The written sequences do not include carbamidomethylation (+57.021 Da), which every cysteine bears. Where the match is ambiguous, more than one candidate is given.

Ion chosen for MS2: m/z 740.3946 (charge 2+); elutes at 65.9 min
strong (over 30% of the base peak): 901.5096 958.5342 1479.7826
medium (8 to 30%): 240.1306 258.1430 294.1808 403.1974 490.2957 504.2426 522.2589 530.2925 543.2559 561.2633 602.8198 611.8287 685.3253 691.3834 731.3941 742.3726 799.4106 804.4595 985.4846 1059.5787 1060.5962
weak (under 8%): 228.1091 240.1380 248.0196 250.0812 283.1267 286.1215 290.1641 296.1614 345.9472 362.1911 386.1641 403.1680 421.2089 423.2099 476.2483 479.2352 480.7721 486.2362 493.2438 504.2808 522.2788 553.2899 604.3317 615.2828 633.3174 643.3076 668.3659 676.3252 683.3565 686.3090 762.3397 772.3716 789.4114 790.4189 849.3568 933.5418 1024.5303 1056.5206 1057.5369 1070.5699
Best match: GSIYTGPISNPVFK (confident, 99%)
Chemical formula: C69H106N16O20
Calculated monoisotopic mass: 1478.7769 Da
Precursor mass error: -1.5 ppm
Share of listed intensity explained: 62%
Backbone bonds with an ion: 9 of 13
Protein: TonB-dependent receptor, plug (Fjoh_3092, A5FFB9)
What each peak is: 294.1808 (y2 +FK), 490.2957 (y4 +PV), 691.3834 (y6 +SN), 804.4595 (y7 +I), 901.5096 (y8 +P), 958.5342 (y9 +G), 1059.5787 (y10 +T), 530.2925 (y10^2), 611.8287 (y11^2 +Y), 668.3659 (y12^2 +I), 258.1430 (b3 +GSI), 421.2089 (b4 +Y), 522.2589 (b5 +T), 676.3252 (b7 +GP), 789.4114 (b8 +I), 602.8198 (y11-H2O^2), 240.1306 (b3-H2O), 403.1974 (b4-H2O), 504.2426 (b5-H2O), 561.2633 (b6-H2O), 731.3941 (parent-H2O^2), 1479.7826 (parent)

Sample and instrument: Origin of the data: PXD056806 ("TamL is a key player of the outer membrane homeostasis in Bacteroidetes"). The biological material was derived from Flavobacterium johnsoniae. Sample details: medium: CYE medium. Cleaved with trypsin. The peptides were measured on timsTOF Pro.